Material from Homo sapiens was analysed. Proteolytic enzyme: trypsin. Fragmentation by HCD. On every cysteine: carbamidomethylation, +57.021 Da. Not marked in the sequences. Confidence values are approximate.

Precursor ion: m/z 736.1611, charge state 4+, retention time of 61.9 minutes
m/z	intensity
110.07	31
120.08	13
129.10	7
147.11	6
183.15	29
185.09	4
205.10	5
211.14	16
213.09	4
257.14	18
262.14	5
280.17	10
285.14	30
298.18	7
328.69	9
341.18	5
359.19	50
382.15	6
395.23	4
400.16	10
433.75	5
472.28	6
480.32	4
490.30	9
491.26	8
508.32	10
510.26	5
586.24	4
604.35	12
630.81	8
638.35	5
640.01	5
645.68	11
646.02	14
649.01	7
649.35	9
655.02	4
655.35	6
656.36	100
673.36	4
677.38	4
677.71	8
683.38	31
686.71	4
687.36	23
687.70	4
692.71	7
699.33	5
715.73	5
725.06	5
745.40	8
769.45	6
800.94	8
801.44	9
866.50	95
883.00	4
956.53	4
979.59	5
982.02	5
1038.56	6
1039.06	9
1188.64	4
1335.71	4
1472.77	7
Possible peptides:
1. HFDWLYERLLVKFGSAIPIPSLPDK (0.99)
Modified residues: none
Elemental formula: C142H213N33O35
Mass error: +8.5 ppm
Share of listed intensity explained: 79%
Protein match: Sorting nexin-9 (SNX9, Q9Y5X1)
Species: Homo sapiens
Assignments:
110.07	31	H immonium
120.08	13	F immonium
129.10	7	y1-H2O
147.11	6	y1
183.15	29	internal-IP-CO
185.09	4	internal-PS
205.10	5	internal-FG
211.14	16	internal-IP
213.09	4	internal-PD
257.14	18	a2
262.14	5	y2
280.17	10	internal-IPS-H2O
285.14	30	b2
298.18	7	internal-IPS
328.69	9	y6++
341.18	5	y3-H2O
359.19	50	y3
382.15	6	b3-H2O
395.23	4	internal-PIPS
400.16	10	b3
433.75	5	y8++
472.28	6	y4
480.32	4	unassigned
490.30	9	unassigned
491.26	8	unassigned
508.32	10	internal-PIPSL
510.26	5	internal-PSLPD
586.24	4	b4
604.35	12	unassigned
630.81	8	b9++
638.35	5	y6-H2O
640.01	5	unassigned
645.68	11	unassigned
646.02	14	unassigned
649.01	7	unassigned
649.35	9	unassigned
655.02	4	b16+++
655.35	6	b16+++ 13C
656.36	100	y6
673.36	4	unassigned
677.38	4	unassigned
677.71	8	unassigned
683.38	31	unassigned
686.71	4	unassigned
687.36	23	b10++
687.70	4	unassigned
692.71	7	b17+++
699.33	5	b5
715.73	5	unassigned
725.06	5	b18+++
745.40	8	unassigned
769.45	6	y7
800.94	8	b12++
801.44	9	b12++ 13C
866.50	95	y8
883.00	4	unassigned
956.53	4	unassigned
979.59	5	y9
982.02	5	b16++
1038.56	6	b17++
1039.06	9	b17++ 13C
1188.64	4	unassigned
1335.71	4	unassigned
1472.77	7	b11